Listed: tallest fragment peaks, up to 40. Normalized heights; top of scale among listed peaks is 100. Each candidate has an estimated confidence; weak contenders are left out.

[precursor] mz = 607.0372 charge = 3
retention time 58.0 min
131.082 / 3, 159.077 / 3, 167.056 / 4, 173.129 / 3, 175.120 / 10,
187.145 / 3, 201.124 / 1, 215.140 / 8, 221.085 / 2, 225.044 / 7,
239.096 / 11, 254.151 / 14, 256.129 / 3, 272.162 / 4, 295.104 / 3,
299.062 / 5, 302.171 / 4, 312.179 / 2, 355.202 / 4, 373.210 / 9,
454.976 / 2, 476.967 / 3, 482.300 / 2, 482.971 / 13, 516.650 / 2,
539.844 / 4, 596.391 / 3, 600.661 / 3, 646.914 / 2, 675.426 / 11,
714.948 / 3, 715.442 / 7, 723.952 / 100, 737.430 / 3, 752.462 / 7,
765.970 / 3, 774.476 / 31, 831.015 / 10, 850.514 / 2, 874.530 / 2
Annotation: 175.120 y1, 312.179 y2, 539.844 y9++, 596.391 y10++, 646.914 y11++, 675.426 y12++, 723.952 y13++, 774.476 y14++, 516.650 y14+++, 831.015 y15++, 874.530 y16++, 159.077 b2, 272.162 b3, 373.210 b4, 714.948 y13-H2O++, 715.442 y13-NH3++, 765.970 y14-NH3++, 254.151 b3-H2O, 355.202 b4-H2O, 131.082 a2, 173.129 SI-CO internal, 187.145 IT-CO internal, 201.124 SI internal, 215.140 IT internal, 256.129 TPG internal, 302.171 SIT internal, 482.300 PGTIL internal
Candidates:
1. ASITPGTILIILTGRHR (high)
Modified residues: none
Molecular formula: C81H143N25O22
Bond coverage: 10 of 16
Source protein: Large ribosomal subunit protein eL6 (RPL6, Q02878)
Residues: 142-158
Organism: Homo sapiens
Observed mass: 1818.090 Da

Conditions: Biological source: Homo sapiens. Cleavage enzyme: trypsin. Fragmentation technique: HCD.